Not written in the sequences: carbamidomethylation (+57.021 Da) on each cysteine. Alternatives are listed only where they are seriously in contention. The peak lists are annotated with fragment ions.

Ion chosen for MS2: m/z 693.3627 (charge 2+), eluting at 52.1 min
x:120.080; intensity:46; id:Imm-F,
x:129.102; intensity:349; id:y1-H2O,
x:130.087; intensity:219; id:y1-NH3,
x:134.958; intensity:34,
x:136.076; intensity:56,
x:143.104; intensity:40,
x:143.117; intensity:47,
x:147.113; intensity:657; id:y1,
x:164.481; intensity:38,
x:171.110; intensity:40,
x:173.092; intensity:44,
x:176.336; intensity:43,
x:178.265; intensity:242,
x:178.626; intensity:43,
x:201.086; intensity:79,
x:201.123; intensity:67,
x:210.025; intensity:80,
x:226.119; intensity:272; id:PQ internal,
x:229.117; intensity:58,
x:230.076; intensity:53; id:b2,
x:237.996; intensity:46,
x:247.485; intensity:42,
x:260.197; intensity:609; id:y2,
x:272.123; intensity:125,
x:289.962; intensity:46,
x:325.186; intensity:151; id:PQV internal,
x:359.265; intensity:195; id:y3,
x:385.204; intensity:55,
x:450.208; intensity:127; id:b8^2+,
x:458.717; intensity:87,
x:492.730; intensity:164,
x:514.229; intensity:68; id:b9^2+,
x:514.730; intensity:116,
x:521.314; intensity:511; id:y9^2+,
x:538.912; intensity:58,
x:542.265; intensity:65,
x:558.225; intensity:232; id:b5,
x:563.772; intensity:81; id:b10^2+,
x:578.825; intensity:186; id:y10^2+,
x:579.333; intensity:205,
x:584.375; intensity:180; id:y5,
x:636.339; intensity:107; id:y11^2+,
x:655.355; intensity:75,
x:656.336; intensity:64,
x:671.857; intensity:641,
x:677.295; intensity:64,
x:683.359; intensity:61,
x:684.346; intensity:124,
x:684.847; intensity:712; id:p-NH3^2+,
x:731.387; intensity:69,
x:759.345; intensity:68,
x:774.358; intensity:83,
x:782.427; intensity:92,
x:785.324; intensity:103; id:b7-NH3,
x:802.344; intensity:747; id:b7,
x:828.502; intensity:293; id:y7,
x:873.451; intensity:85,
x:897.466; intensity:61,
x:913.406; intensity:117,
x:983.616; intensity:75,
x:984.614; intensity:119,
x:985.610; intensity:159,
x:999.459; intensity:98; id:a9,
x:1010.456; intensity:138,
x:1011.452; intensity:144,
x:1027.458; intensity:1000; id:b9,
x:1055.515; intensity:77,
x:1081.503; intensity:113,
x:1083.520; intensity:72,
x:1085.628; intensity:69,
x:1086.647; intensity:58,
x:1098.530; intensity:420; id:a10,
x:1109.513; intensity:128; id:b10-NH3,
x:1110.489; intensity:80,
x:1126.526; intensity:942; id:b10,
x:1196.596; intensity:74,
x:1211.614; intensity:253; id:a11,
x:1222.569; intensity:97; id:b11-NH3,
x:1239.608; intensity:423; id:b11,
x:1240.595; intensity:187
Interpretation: (+43.01)-ADDGRPFPQVIK (confidence 0.80)
Precursor neutral mass: 1384.711 Da

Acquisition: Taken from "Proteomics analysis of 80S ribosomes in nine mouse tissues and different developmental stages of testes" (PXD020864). The origin of the sample is Mus musculus. Sample details: material: brain; time: adult; extract: 80S ribosome (monosome) proteins. The peptides come from proteins digested with trypsin. Fragment spectra were generated by HCD and measured on Orbitrap Fusion Lumos.